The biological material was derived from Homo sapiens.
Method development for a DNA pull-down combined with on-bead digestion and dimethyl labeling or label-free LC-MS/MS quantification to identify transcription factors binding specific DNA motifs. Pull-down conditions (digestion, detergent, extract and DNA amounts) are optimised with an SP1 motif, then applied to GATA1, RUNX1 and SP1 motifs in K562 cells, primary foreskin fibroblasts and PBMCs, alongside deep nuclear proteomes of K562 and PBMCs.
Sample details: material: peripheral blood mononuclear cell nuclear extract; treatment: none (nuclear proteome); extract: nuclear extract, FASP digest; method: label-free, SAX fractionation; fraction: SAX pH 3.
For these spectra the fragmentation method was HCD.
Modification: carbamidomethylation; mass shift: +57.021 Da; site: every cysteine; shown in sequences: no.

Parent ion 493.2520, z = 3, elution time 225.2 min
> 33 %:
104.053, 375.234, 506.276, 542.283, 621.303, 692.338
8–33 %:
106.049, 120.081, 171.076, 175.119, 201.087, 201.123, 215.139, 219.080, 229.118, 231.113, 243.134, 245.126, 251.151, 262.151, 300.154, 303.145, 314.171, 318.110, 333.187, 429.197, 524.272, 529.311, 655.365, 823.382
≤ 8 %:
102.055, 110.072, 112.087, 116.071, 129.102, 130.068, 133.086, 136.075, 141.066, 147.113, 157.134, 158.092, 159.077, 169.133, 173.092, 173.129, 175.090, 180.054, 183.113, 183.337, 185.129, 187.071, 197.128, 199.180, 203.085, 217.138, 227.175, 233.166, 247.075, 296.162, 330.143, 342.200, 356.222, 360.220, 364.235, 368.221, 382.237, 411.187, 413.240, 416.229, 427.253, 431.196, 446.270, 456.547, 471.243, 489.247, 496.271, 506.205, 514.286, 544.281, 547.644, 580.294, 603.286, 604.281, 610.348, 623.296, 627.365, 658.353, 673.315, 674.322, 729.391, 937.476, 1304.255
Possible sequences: {"LEALDIMADMLSR": 0.99}
Share of listed intensity explained: 78%
Bond coverage: 11 of 12
Protein's organism: Homo sapiens
Measured neutral mass: 1476.734 Da
Stretches of unproven order: L1-E2
Explained peaks:
- 102.06: immonium E
- 104.05: immonium M
- 112.09: immonium R-NH3
- 157.13: int AL-CO
- 158.09: y1-NH3
- 159.08: int AD-CO
- 173.09: int EA-CO
- 173.13: int LS-CO
- 175.09: int MA-CO
- 175.12: y1
- 183.11: int LS-H2O
- 185.13: int AL
- 187.07: int AD
- 201.09: int EA
- 201.12: int LS
- 203.09: int MA
- 215.14: a2
- 219.08: int DM-CO
- 229.12: int LD
- 243.13: b2
- 245.13: y2-NH3
- 247.08: int DM
- 262.15: y2
- 296.16: b3-H2O
- 300.15: int ALD
- 314.17: b3
- 318.11: int MAD
- 342.20: int LDI
- 375.23: y3
- 413.24: int ALDI
- 427.25: b4
- 429.20: int EALD
- 431.20: int DIMA
- 489.25: y4-NH3
- 506.28: y4
- 514.29: a5
- 524.27: b5-H2O
- 542.28: b5
- 603.29: y5-H2O
- 604.28: y5-NH3
- 621.30: y5
- 655.37: b6
- 674.32: y6-H2O
- 692.34: y6
- 823.38: y7